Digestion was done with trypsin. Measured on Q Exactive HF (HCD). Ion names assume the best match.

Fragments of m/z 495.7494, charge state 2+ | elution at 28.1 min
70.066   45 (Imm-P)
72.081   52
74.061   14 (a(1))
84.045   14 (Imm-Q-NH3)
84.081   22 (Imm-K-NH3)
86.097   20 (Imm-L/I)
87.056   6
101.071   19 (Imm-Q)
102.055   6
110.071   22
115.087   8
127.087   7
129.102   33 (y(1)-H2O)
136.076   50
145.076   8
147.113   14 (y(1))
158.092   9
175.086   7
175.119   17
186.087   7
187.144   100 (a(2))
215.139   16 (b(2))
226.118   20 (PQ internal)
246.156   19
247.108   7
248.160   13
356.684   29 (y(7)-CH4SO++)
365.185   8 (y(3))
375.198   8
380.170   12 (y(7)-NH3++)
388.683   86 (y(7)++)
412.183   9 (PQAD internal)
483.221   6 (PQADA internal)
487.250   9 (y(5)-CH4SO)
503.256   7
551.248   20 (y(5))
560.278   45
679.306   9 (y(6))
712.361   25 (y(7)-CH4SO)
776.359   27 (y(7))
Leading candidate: TIPQADAM[+15.9949]K
ID confidence: confident, 99%
Competing matches: -
Intensity explained: 65%; Residues whose order the peaks leave open: T1-I2, A5-D6, A7-M8